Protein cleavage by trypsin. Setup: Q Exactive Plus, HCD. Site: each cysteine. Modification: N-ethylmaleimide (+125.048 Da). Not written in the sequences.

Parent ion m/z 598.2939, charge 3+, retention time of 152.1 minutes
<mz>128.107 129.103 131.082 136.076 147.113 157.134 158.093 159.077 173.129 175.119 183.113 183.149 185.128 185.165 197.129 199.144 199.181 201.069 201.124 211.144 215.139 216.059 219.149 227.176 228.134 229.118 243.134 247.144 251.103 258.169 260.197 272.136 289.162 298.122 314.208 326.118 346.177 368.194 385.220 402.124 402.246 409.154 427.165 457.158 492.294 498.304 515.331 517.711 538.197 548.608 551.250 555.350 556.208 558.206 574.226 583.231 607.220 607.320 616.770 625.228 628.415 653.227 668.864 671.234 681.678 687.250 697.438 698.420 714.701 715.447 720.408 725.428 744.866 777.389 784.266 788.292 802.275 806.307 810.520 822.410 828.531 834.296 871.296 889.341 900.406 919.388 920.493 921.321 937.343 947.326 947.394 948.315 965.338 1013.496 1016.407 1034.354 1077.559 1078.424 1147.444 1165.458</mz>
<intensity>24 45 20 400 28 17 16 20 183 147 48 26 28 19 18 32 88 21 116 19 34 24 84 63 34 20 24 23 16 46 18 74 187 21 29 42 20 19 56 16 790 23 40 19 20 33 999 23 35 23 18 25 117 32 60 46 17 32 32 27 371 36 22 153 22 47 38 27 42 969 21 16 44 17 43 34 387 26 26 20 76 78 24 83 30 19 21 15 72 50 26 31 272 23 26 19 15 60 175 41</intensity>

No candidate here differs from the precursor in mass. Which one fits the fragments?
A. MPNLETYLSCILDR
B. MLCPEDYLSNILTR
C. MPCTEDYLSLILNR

The answer is MPCTEDYLSLILNR, option C. Looking at matched b and y ions, we get 1 for A, 1 for B and 16 for C.

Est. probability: 0.98
Fragment assignments: 175.119 (y1) | 289.162 (y2) | 402.246 (y3) | 515.331 (y4) | 258.169 (y4^2+) | 628.415 (y5) | 715.447 (y6) | 828.531 (y7) | 668.864 (y11^2+) | 457.158 (b3) | 558.206 (b4) | 687.250 (b5) | 802.275 (b6) | 965.338 (b7) | 1078.424 (b8) | 1165.458 (b9) | 158.093 (y1-NH3) | 272.136 (y2-NH3) | 385.220 (y3-NH3) | 498.304 (y4-NH3) | 697.438 (y6-H2O) | 698.420 (y6-NH3) | 810.520 (y7-H2O) | 822.410 (y13-H2O^2+) | 784.266 (b6-H2O) | 947.326 (b7-H2O) | 1147.444 (b9-H2O) | 937.343 (a7) | 173.129 (LS-CO internal) | 183.113 (LS-H2O internal) | 199.181 (LI-CO internal) | 201.124 (LS internal) | 227.176 (LI internal) | 228.134 (LN internal) | 298.122 (PC-CO internal) | 314.208 (LSL internal) | 326.118 (PC internal) | 409.154 (PCT-H2O internal) | 427.165 (PCT internal) | 556.208 (PCTE internal) | 671.234 (PCTED internal) | 834.296 (PCTEDY internal) | 136.076 (imm. Y)